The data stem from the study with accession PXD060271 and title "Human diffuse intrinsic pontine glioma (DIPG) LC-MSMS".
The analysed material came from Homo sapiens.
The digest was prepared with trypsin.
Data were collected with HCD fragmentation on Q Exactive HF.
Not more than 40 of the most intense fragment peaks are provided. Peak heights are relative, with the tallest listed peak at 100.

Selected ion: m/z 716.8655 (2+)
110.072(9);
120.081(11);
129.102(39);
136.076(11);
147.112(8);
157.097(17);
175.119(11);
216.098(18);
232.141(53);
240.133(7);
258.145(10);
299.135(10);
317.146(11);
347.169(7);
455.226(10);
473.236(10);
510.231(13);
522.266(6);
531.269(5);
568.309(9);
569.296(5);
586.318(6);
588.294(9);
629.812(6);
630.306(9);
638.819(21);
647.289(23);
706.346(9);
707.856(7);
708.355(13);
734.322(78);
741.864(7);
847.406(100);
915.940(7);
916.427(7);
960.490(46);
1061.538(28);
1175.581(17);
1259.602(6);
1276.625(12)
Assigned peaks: y1 (175.12) | y2 (232.14) | y3 (347.17) | y4 (510.23) | y5 (647.29) | y6 (734.32) | y7 (847.41) | y8 (960.49) | y9 (1061.54) | y9 2+ (531.27) | y10 (1175.58) | y10 2+ (588.29) | y11 (1276.63) | y11 2+ (638.82) | b2 (157.10) | b3 (258.15) | b5 (473.24) | b6 (586.32) | b12 2+ (629.81) | y9-H2O 2+ (522.27) | y11-NH3 (1259.60) | y11-NH3 2+ (630.31) | b3-H2O (240.13) | b5-H2O (455.23) | b6-H2O (568.31) | b6-NH3 (569.30) | a2 (129.10) | p-H2O 2+ (707.86) | p-NH3 2+ (708.36) | internal-TN (216.10) | internal-TNT-H2O (299.14) | internal-TNT (317.15) | immonium H (110.07) | immonium Y (136.08)
Top candidate: GVTNTIISHYDGR
Confidence: very strong, 99%
PTMs: none | Precursor error: +4.0 ppm | Intensity explained: 93% | Backbone bonds with an ion: 11 of 12 | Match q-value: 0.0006 | Protein: 28S rRNA (cytosine(4447)-C(5))-methyltransferase (NOP2, P46087) | Location: 433-445 | Taxon: Homo sapiens | Neutral mass: 1431.716 Da